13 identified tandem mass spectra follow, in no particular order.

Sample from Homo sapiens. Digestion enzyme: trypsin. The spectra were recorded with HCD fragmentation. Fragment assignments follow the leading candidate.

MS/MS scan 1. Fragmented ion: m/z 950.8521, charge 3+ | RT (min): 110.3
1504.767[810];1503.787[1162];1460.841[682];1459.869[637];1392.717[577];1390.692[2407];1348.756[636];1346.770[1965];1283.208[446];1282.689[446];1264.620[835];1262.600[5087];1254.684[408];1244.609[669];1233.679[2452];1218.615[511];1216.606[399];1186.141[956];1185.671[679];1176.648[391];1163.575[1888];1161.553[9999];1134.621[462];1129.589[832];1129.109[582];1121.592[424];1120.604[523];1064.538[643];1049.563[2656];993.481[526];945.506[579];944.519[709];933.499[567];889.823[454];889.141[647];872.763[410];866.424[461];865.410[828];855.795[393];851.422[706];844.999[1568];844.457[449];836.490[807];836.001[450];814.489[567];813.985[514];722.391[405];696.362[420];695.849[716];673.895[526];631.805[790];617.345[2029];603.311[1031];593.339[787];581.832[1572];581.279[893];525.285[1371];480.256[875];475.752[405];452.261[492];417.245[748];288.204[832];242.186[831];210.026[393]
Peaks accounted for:
288.204	y2 +LR
417.245	y3 +E
603.311	y5 +AD
865.410	y7 +FD
993.481	y8 +Q
1161.553	y10 +PA
581.279	y10²⁺
1262.600	y11 +T
631.805	y11²⁺
1390.692	y12 +K
695.849	y12²⁺
1503.787	y13 +L
844.457	y15²⁺ +AL
1129.109	y20²⁺
1185.671	y21²⁺ +L
1282.689	y23²⁺ +GH
889.141	y24³⁺ +T
480.256	b5
593.339	b6 +L
722.391	b7 +E
851.422	b8 +E
475.752	b9²⁺ +V
1049.563	b10 +V
525.285	b10²⁺
581.832	b11²⁺ +L
1233.679	b12 +A
617.345	b12²⁺
1346.770	b13 +L
673.895	b13²⁺
1459.869	b14 +L
844.999	b16²⁺ +KT
1244.609	y11-H2O
1120.604	y20-NH3²⁺
1176.648	y21-H2O²⁺
836.001	b16-H2O²⁺
836.490	b16-NH3²⁺
452.261	a5
944.519	prec-H2O³⁺
242.186	int. LK
Plausible peptides:
* ALTGHLEEVVLALLKTPAQFDADELR selected as M+1 (prob. 90%)
Chemical formula: C128H209N33O40
Organism: Homo sapiens

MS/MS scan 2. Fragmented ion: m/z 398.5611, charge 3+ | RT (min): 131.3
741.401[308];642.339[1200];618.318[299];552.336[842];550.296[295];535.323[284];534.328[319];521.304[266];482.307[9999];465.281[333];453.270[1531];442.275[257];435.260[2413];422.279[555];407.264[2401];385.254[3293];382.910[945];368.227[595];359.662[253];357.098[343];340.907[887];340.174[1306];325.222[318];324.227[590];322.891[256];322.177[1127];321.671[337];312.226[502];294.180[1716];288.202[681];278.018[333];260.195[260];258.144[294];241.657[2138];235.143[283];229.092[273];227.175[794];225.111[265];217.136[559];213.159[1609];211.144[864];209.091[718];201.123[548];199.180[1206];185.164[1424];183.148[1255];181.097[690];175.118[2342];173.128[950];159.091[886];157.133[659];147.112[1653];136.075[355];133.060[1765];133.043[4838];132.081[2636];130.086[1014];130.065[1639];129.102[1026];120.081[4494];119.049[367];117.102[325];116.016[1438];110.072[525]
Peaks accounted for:
175.118	y1 +R
288.202	y2 +L
385.254	y3 +P
482.307	y4 +P
241.657	y4²⁺
642.339	y5 +C[Carbamidomethyl]
321.671	y5²⁺
741.401	y6 +V
453.270	b4
552.336	b5 +V
368.227	y3-NH3
465.281	y4-NH3
209.091	b2-H2O
322.177	b3-H2O
435.260	b4-H2O
534.328	b5-H2O
324.227	int. PIL
133.043	imm(C(cam))
Plausible peptides:
* EPILVC[Carbamidomethyl]PPLR (prob. 99%)
Chemical formula: C54H92N14O14S
Organism: Homo sapiens

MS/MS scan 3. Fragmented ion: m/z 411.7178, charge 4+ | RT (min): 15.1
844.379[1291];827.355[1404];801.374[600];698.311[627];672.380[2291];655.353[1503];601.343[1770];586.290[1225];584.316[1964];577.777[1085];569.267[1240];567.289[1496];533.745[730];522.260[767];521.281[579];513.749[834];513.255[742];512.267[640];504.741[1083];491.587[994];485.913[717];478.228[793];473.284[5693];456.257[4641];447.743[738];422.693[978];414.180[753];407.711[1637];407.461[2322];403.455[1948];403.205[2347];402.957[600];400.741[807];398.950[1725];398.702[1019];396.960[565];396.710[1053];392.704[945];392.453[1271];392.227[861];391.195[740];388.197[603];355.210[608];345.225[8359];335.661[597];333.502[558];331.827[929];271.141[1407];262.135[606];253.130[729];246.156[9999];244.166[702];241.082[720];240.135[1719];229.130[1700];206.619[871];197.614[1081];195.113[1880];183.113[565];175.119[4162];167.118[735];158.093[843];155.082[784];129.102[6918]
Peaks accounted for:
175.119	y1 +R
246.156	y2 +A
345.225	y3 +V
473.284	y4 +Q
601.343	y5 +Q
672.380	y6 +A
400.741	y7²⁺ +K
491.587	y12³⁺
229.130	b3²⁺ +[Carbamyl]-KRE
586.290	b4 +E
844.379	b6 +EE
422.693	b6²⁺
522.260	b8²⁺ +KA
391.195	b9³⁺ +Q
158.093	y1-NH3
456.257	y4-NH3
584.316	y5-NH3
655.353	y6-NH3
392.227	y7-NH3²⁺
569.267	b4-NH3
698.311	b5-NH3
827.355	b6-NH3
414.180	b6-NH3²⁺
478.228	b7-NH3²⁺
513.255	b8-H2O²⁺
513.749	b8-NH3²⁺
577.777	b9-NH3²⁺
407.461	prec-NH3⁴⁺
407.711	prec-NH3⁴⁺ 13C
Plausible peptides:
* [Carbamyl]-KREEEEKAQQVAR (prob. 99%)
Chemical formula: C66H114N24O25
Organism: Homo sapiens

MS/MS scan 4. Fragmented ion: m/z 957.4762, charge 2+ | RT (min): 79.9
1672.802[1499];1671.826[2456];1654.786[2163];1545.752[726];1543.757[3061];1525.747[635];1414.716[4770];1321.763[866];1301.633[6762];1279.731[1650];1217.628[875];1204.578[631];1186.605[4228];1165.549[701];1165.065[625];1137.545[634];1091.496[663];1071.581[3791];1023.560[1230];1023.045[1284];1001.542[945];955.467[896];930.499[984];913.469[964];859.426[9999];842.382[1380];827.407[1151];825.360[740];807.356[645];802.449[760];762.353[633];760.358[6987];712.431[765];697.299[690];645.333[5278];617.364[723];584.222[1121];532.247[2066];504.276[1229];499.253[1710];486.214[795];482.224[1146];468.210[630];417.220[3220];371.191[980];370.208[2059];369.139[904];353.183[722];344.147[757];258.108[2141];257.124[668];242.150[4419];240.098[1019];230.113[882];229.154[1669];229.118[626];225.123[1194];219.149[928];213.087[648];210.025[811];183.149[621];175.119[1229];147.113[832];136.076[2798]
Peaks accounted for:
175.119	y1 +R
417.220	y3 +NQ
532.247	y4 +D
645.333	y5 +L
760.358	y6 +D
859.426	y7 +V
1071.581	y9 +LV
1186.605	y10 +D
1301.633	y11 +D
1414.716	y12 +L
1543.757	y13 +E
1671.826	y14 +Q
242.150	b2 +LQ
370.208	b3 +Q
499.253	b4 +E
842.382	b7 +LDD
955.467	b8 +L
1525.747	y13-H2O
1654.786	y14-NH3
827.407	y14-H2O²⁺
225.123	b2-NH3
353.183	b3-NH3
482.224	b4-NH3
825.360	b7-NH3
229.118	int. LD
230.113	int. QE-CO
240.098	int. QE-H2O
257.124	int. QQ
258.108	int. QE
344.147	int. LDD
371.191	int. QEL
Plausible peptides:
* LQQELDDLVVDLDNQR selected as M+1 (prob. 90%)
Chemical formula: C80H133N23O31
Organism: Homo sapiens

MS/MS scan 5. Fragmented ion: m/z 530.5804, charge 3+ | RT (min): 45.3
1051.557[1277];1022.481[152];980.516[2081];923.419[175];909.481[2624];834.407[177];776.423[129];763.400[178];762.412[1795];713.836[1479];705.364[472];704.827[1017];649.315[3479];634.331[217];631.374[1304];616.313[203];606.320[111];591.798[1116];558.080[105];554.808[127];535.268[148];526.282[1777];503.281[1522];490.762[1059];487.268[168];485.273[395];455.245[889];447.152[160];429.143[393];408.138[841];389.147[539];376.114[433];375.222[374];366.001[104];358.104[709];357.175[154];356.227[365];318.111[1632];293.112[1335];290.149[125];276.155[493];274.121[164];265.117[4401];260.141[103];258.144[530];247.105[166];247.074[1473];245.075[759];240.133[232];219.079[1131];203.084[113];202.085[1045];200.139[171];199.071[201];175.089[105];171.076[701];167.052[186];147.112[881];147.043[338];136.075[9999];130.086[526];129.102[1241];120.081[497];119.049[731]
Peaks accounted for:
147.112	y1 +K
276.155	y2 +E
375.222	y3 +V
503.281	y5 +GA
631.374	y6 +K
762.412	y7 +M
909.481	y8 +F
455.245	y8²⁺
980.516	y9 +A
490.762	y9²⁺
1051.557	y10 +A
526.282	y10²⁺
591.798	y11²⁺ +M
649.315	y12²⁺ +D
713.836	y13²⁺ +E
293.112	b2 +YE
408.138	b3 +D
129.102	y1-H2O
130.086	y1-NH3
258.144	y2-H2O
485.273	y5-H2O
704.827	y13-H2O²⁺
265.117	a2
175.089	int. MA-CO
203.084	int. MA
219.079	int. DM-CO
245.075	int. ED
247.074	int. DM
260.141	int. MK
274.121	int. MAA
290.149	int. AAF
318.111	int. DMA
356.227	int. KGAV
357.175	int. GAVE
358.104	int. EDM-H2O
376.114	int. EDM
389.147	int. DMAA
447.152	int. EDMA
120.081	imm(F)
136.075	imm(Y)
Plausible peptides:
* YEDMAAFMKGAVEK (prob. 99%)
Chemical formula: C70H108N16O22S2
Organism: Homo sapiens

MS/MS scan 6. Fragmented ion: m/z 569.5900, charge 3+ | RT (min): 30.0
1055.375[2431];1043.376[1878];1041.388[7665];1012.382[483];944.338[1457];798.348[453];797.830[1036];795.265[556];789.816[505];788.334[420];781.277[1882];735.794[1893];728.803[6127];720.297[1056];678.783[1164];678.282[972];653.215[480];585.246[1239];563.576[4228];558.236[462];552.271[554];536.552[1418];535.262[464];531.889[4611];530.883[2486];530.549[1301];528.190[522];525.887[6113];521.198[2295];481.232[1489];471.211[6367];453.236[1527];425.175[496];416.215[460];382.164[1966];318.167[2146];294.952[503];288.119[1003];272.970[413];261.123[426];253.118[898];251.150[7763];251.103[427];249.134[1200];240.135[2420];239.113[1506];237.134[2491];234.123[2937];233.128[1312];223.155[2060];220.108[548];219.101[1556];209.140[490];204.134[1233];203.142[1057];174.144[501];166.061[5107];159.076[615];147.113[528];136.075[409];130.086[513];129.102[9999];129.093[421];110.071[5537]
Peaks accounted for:
147.113	y1 +K
204.134	y2 +G
678.282	y12²⁺
251.150	b2 +IH
129.102	y1-H2O
130.086	y1-NH3
720.297	y13-NH3²⁺
788.334	y14-H2O²⁺
223.155	a2
288.119	int. TGE
416.215	int. TGEK
425.175	int. HTGE
110.071	imm(H)
136.075	imm(Y)
678.783	y12²⁺ 13C
Plausible peptides:
* IHTGEKPYGC[Carbamidomethyl]AQ[Deamidated]C[Carbamidomethyl]GK (prob. 90%)
Chemical formula: C71H111N21O24S2
Organism: Homo sapiens

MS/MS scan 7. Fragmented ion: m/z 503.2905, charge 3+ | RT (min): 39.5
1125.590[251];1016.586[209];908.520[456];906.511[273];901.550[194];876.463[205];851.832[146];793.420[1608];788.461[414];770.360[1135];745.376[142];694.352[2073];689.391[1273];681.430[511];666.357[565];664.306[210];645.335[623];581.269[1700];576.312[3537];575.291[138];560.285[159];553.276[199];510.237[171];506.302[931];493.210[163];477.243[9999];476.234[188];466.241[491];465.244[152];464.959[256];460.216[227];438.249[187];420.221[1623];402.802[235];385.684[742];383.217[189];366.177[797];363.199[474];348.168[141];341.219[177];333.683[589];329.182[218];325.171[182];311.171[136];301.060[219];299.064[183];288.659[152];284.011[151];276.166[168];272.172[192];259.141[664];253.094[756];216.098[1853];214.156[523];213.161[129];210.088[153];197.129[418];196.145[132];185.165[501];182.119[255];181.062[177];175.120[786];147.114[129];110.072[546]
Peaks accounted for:
175.120	y1 +R
276.166	y2 +T
363.199	y3 +S
420.221	y4 +G
477.243	y5 +G
576.312	y6 +V
288.659	y6²⁺
689.391	y7 +L
788.461	y8 +V
901.550	y9 +I
1016.586	y10 +D
259.141	y2-NH3
460.216	y5-NH3
214.156	a2
185.165	int. IV-CO
213.161	int. IV
253.094	int. HD
366.177	int. IHD
465.244	int. HDIV
110.072	imm(H)
Plausible peptides:
* [Acetyl]-AKIHDIVLVGGSTR (prob. 99%)
Chemical formula: C66H114N20O20
Organism: Homo sapiens

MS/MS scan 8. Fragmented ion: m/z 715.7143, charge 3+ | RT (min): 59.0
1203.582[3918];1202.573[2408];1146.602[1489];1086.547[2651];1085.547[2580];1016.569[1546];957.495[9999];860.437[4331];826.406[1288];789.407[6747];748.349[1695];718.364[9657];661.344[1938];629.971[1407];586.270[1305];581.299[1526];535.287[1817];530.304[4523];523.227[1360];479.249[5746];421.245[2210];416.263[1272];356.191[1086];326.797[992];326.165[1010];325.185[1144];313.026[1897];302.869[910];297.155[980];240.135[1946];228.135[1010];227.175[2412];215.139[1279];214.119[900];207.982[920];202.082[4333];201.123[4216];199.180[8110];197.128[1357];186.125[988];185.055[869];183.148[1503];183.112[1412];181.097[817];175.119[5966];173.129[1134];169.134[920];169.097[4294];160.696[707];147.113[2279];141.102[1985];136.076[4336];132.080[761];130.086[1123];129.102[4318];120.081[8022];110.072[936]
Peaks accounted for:
175.119	y1 +R
416.263	y4 +AAV
530.304	y5 +N
661.344	y6 +M
718.364	y7 +G
789.407	y8 +A
860.437	y9 +A
957.495	y10 +P
479.249	y10²⁺
1085.547	y12 +GA
202.082	b2 +SN
185.055	b2-NH3
141.102	int. AP-CO
169.097	int. AP
173.129	int. SL-CO
183.112	int. SL-H2O
186.125	int. NV-CO
199.180	int. IL-CO
201.123	int. SL
214.119	int. NV
227.175	int. IL
228.135	int. LN
240.135	int. APA
297.155	int. GAPA
325.185	int. VGAP
356.191	int. NAAV
120.081	imm(F)
1086.547	y12 13C
Plausible peptides:
* SNFSLAILNVGAPAAGMNAAVR selected as M+1 (prob. 90%)
Chemical formula: C93H154N28O28S
Organism: Homo sapiens

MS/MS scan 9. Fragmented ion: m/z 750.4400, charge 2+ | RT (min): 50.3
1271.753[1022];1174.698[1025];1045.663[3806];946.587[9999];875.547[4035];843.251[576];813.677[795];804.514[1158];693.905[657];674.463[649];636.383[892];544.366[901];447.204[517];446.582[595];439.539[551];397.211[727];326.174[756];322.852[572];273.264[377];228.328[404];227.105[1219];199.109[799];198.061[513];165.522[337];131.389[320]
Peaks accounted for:
544.366	y4
804.514	y6 +FL
875.547	y7 +A
946.587	y8 +A
1045.663	y9 +V
1174.698	y10 +E
1271.753	y11 +P
636.383	y11²⁺
693.905	y12²⁺ +D
326.174	b3 +IDP
199.109	int. PE-CO
227.105	int. PE
397.211	int. PEVA
Plausible peptides:
* IDPEVAAFLQKLR (prob. 99%)
Chemical formula: C69H114N18O19
Organism: Homo sapiens

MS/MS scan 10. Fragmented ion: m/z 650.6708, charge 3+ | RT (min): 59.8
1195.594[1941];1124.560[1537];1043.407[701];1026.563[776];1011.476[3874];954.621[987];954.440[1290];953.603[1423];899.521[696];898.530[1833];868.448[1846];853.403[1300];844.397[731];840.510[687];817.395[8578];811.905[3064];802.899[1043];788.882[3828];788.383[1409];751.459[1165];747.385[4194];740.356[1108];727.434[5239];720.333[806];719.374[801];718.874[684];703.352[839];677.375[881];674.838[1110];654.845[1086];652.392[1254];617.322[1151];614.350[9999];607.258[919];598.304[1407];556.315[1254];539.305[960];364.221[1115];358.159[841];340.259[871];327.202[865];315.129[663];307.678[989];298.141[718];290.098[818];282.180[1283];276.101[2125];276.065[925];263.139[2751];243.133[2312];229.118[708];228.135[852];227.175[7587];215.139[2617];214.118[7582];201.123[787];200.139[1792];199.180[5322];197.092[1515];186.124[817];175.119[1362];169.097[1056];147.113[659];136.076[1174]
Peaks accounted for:
175.119	y1 +R
607.258	y6
817.395	y8 +PL
1011.476	y10 +GH
1124.560	y11 +L
1195.594	y12 +A
598.304	y12²⁺
654.845	y13²⁺ +I
718.874	y15²⁺ +GA
747.385	y16²⁺ +G
811.905	y17²⁺ +E
868.448	y18²⁺ +I
214.118	b2 +VN
327.202	b3 +I
802.899	y17-H2O²⁺
197.092	b2-NH3
186.124	a2
315.129	int. EGGA
719.374	y15²⁺ 13C
Plausible peptides:
* VNIEGGAIALGHPLGASGC[Carbamidomethyl]R selected as M+1 (prob. 90%)
Chemical formula: C82H137N27O26S
Organism: Homo sapiens

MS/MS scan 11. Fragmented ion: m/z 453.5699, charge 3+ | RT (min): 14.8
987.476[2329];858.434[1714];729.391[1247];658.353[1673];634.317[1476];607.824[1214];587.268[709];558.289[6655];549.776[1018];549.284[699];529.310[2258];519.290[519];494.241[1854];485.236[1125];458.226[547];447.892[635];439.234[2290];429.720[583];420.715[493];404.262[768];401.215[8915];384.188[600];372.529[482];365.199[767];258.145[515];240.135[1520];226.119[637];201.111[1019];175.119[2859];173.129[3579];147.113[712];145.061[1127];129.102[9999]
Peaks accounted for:
175.119	y1 +R
401.215	y3 +PE
201.111	y3²⁺
529.310	y4 +K
658.353	y5 +E
729.391	y6 +A
365.199	y6²⁺
858.434	y7 +E
429.720	y7²⁺
987.476	y8 +E
494.241	y8²⁺
558.289	y9²⁺ +K
372.529	y9³⁺
607.824	y10²⁺ +V
145.061	b1 +[Carbamyl]-T
384.188	y3-NH3
420.715	y7-H2O²⁺
485.236	y8-H2O²⁺
549.284	y9-H2O²⁺
549.776	y9-NH3²⁺
226.119	b2-H2O
447.892	prec-NH3³⁺
240.135	int. KE-H2O
258.145	int. KE
458.226	int. KEEA
Plausible peptides:
* [Carbamyl]-TVKEEAEKPER (prob. 99%)
Chemical formula: C56H95N17O22
Organism: Homo sapiens

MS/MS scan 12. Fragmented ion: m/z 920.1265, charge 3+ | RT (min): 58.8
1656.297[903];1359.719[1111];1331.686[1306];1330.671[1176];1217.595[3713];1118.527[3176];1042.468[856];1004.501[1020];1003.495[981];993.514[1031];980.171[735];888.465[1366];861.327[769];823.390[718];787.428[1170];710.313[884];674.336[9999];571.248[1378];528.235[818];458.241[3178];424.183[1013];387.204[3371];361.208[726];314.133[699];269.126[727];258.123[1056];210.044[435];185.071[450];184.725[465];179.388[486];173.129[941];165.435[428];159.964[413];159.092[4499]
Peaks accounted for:
361.208	y3 +VDK
674.336	y6 +PSE
787.428	y7 +L
888.465	y8 +T
1003.495	y9 +D
1118.527	y10 +D
1217.595	y11 +V
1330.671	y12 +L
387.204	b3 +SIW
458.241	b4 +A
173.129	a2
258.123	int. WA
269.126	int. GPN
314.133	int. PSE
528.235	int. PSEVD
159.092	imm(W)
1004.501	y9 13C
1331.686	y12 13C
Plausible peptides:
* SIWAFGPDATGPNILVDDTLPSEVDK selected as M+1 (prob. 90%)
Chemical formula: C124H189N29O42
Organism: Homo sapiens

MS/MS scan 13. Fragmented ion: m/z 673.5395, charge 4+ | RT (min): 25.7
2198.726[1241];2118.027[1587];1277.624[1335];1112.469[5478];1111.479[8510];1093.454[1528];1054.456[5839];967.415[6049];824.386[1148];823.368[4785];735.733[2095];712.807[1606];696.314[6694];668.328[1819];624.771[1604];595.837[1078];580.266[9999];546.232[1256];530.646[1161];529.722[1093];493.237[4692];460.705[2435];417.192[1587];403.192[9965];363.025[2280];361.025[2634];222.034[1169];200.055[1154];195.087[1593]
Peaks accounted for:
493.237	y5
580.266	y6 +S
823.368	y8 +GW
967.415	y10 +GS
1054.456	y11 +S
1111.479	y12 +G
624.771	y13²⁺ +H
696.314	b8
417.192	b9²⁺ +H
460.705	b10²⁺ +S
546.232	b17³⁺
1093.454	y12-H2O
712.807	b15-H2O²⁺
195.087	int. HG
Plausible peptides:
* GRHGSGSGHSSSYGQHGSGSGWSSSSGR selected as M+1 (prob. 90%)
Chemical formula: C106H156N42O42
Organism: Homo sapiens